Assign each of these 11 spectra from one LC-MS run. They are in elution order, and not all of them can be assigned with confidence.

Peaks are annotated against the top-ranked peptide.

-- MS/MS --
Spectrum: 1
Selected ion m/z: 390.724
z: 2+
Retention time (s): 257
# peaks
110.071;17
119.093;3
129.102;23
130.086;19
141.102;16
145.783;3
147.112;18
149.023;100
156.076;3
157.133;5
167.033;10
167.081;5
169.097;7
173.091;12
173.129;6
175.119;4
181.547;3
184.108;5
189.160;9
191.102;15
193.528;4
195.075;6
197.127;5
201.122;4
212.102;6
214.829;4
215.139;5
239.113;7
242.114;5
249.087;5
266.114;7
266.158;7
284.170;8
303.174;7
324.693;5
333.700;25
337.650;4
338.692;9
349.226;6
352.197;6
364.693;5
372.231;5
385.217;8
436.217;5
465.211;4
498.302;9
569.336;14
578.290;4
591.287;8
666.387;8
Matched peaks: 110.071 -> immonium H; 129.102 -> y1-H2O; 130.086 -> y1-NH3; 147.112 -> y1; 184.108 -> a2; 195.075 -> b2-NH3; 212.102 -> b2; 266.114 -> b3-NH3; 266.158 -> y2-H2O; 284.170 -> y2; 324.693 -> y6-H2O^2; 333.700 -> y6^2; 352.197 -> internal ITH; 385.217 -> y3; 498.302 -> y4; 569.336 -> y5; 666.387 -> y6
Proposed sequence: NPAITHK (prob. 98%)

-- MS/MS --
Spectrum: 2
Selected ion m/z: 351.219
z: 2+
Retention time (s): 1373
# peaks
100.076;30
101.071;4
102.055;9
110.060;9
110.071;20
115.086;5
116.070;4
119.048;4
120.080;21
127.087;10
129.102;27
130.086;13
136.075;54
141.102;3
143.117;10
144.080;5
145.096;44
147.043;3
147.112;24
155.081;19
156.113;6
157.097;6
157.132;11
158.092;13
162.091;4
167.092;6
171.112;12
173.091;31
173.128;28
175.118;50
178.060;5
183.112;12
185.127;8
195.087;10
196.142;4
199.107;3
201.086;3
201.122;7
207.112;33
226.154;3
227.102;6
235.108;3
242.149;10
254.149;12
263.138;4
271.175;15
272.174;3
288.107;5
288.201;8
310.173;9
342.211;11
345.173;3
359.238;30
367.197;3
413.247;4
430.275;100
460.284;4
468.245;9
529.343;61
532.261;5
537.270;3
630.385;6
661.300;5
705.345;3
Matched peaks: 143.117 -> internal VA-CO; 145.096 -> a2; 155.081 -> b2-H2O; 157.132 -> internal AL-CO; 158.092 -> y1-NH3; 171.112 -> internal VA; 173.091 -> b2; 173.128 -> internal TV-CO; 175.118 -> y1; 183.112 -> internal TV-H2O; 185.127 -> internal AL; 201.122 -> internal TV; 242.149 -> internal VAA; 254.149 -> b3-H2O; 271.175 -> y2-NH3; 288.201 -> y2; 342.211 -> p-H2O^2; 359.238 -> y3; 413.247 -> y4-NH3; 430.275 -> y4; 529.343 -> y5; 630.385 -> y6
Proposed sequence: ATVAALR (prob. 95%)

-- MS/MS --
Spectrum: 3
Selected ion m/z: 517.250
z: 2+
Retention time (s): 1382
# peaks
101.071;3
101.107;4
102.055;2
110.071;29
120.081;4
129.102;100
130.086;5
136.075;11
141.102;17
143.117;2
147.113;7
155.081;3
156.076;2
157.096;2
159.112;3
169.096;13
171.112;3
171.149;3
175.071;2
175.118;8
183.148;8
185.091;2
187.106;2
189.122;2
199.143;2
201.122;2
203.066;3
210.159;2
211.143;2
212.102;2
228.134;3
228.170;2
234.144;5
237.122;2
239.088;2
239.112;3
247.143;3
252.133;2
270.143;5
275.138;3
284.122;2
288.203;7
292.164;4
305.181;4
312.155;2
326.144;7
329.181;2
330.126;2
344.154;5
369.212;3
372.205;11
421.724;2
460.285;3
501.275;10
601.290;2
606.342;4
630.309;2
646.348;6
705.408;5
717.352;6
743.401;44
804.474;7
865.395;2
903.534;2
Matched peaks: no ion series assigned
Proposed sequence: no peptide assigned

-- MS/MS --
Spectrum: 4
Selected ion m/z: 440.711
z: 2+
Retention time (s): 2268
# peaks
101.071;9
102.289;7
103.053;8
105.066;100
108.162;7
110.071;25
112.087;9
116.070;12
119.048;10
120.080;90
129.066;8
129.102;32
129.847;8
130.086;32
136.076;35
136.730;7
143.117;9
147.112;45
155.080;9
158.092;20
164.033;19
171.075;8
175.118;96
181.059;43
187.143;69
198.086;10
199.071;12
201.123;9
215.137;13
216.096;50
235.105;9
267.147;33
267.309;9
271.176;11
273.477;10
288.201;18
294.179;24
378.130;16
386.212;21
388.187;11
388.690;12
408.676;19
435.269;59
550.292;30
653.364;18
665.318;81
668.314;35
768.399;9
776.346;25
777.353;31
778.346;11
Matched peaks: 101.071 -> immonium Q; 112.087 -> immonium R-NH3; 120.080 -> immonium F; 158.092 -> y1-NH3; 175.118 -> y1; 198.086 -> b2-H2O; 199.071 -> b2-NH3; 216.096 -> b2; 271.176 -> y2-NH3; 288.201 -> y2; 378.130 -> internal DDF; 388.187 -> y6-H2O^2; 435.269 -> y3; 550.292 -> y4; 665.318 -> y5; 776.346 -> y6-NH3
Proposed sequence: SQDDFIR (prob. 90%)

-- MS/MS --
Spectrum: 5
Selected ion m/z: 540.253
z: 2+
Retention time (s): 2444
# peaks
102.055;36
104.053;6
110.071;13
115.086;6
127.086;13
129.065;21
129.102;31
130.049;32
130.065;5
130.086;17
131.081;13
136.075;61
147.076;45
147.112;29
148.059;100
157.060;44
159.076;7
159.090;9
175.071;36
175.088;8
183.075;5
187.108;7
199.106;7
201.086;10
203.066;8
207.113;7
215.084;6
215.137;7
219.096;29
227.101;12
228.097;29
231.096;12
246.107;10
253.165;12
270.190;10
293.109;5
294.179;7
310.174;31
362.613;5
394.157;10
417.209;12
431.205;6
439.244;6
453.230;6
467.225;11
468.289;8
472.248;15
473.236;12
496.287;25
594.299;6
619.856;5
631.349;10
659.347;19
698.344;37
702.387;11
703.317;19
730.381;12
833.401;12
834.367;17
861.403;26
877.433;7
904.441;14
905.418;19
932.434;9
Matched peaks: 102.055 -> immonium E; 130.049 -> y1-H2O; 136.075 -> immonium Y; 148.059 -> y1; 175.071 -> a2; 201.086 -> y2-H2O; 203.066 -> b2; 219.096 -> y2; 431.205 -> b7^2; 472.248 -> b4; 496.287 -> internal LRPE; 698.344 -> b6; 861.403 -> b7; 877.433 -> y7; 904.441 -> a8; 932.434 -> b8
Proposed sequence: SDLRPEYAE (prob. 70%)

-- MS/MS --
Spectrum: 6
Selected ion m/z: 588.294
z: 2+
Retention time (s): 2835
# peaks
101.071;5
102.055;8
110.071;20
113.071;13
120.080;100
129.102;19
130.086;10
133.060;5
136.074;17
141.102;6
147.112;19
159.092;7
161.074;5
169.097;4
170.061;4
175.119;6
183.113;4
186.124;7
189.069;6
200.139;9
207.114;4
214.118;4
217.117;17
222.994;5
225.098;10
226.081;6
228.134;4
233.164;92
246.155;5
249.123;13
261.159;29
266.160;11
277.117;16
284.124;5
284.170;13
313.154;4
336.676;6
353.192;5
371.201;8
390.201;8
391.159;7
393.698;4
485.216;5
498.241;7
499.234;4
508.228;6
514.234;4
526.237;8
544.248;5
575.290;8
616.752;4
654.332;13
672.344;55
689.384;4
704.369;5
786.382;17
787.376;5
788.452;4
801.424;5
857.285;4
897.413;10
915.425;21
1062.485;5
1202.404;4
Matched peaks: no ion series assigned
Proposed sequence: unknown

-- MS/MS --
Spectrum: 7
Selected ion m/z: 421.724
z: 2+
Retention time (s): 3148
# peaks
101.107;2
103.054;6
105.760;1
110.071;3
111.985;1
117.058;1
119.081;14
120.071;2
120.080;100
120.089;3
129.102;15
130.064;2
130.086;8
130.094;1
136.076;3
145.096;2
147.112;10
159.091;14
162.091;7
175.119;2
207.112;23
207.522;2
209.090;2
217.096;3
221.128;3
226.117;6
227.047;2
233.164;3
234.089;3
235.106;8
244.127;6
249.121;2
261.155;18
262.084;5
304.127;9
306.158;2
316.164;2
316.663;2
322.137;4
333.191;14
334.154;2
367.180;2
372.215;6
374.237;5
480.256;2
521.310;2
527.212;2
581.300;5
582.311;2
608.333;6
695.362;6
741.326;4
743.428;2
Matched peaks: 101.107 -> immonium K; 120.080 -> immonium F; 129.102 -> y1-H2O; 130.086 -> y1-NH3; 147.112 -> y1; 207.112 -> a2; 217.096 -> b2-H2O; 235.106 -> b2; 244.127 -> y2-NH3; 261.155 -> y2; 304.127 -> b3-H2O; 322.137 -> b3; 521.310 -> y4; 608.333 -> y5; 695.362 -> y6
Proposed sequence: FSSLFNK (prob. 75%)

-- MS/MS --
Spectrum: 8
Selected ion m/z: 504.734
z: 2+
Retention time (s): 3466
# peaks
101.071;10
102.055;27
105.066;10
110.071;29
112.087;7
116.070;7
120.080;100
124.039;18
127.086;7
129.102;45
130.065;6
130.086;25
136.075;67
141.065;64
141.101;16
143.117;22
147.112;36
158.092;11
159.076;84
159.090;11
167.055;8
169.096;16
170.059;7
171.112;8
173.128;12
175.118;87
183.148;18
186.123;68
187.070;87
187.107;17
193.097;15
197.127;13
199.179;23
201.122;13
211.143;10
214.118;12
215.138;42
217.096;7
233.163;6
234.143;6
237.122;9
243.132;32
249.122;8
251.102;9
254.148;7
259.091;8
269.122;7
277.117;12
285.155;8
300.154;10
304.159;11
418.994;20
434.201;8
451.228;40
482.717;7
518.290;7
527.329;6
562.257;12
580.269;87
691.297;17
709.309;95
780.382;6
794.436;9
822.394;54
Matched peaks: 102.055 -> immonium E; 112.087 -> immonium R-NH3; 120.080 -> immonium F; 158.092 -> y1-NH3; 159.076 -> a2; 175.118 -> y1; 187.070 -> b2; 215.138 -> internal EL-CO; 243.132 -> internal EL; 249.122 -> internal EF-CO; 259.091 -> internal EE; 277.117 -> internal EF; 300.154 -> b3; 304.159 -> y2; 434.201 -> y3-NH3; 451.228 -> y3; 562.257 -> y4-H2O; 580.269 -> y4; 691.297 -> y5-H2O; 709.309 -> y5; 822.394 -> y6
Proposed sequence: GELEEFER (prob. 95%)

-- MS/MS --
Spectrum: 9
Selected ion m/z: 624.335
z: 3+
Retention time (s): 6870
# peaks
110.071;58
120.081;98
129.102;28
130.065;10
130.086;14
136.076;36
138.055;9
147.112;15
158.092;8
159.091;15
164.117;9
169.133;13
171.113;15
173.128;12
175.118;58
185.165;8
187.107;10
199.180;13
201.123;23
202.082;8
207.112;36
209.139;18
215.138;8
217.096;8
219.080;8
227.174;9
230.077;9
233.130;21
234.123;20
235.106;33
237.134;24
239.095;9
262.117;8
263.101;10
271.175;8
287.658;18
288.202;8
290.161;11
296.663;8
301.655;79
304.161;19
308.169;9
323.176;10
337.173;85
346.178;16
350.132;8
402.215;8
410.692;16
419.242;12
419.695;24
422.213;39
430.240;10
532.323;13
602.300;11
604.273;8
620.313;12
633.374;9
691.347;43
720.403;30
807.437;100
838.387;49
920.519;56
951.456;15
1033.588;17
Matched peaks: no ion series assigned
Proposed sequence: unidentified

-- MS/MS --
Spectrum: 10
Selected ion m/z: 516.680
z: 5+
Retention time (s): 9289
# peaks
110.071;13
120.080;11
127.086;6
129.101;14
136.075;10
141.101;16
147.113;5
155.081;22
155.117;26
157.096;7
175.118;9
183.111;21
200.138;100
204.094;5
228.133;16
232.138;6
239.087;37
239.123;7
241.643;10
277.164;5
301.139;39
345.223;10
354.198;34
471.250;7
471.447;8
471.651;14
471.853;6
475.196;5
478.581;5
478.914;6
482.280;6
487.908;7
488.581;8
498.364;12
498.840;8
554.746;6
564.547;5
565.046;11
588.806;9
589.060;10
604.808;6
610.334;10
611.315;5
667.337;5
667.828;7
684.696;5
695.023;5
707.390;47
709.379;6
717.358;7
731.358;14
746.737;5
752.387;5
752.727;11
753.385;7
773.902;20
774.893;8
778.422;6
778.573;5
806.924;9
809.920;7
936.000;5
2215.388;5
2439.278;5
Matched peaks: no ion series assigned
Proposed sequence: unidentified

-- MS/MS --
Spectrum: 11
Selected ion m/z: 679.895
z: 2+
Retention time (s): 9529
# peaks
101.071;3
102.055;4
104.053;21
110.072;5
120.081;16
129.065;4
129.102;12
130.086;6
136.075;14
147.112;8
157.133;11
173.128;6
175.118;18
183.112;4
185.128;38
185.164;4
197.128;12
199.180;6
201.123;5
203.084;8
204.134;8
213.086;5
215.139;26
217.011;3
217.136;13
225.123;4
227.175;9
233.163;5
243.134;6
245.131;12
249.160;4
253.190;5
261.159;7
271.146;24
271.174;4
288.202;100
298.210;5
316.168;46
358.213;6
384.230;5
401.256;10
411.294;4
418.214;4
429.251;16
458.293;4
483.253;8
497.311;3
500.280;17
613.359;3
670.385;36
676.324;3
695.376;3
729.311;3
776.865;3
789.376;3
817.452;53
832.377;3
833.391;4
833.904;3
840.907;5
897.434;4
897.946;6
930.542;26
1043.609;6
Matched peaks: no ion series assigned
Proposed sequence: no confident match

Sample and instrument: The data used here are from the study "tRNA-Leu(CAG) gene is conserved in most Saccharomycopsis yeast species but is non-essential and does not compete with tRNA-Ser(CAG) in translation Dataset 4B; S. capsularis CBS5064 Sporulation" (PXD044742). Taxonomy: Saccharomycopsis capsularis. The sample: strain: CBS 5064; material: cells; treatment: sporulation conditions; medium: YM agar; time: 24 days at 25 °C. The enzyme used for digestion was trypsin. The spectra come from Q Exactive, and fragmentation was by HCD.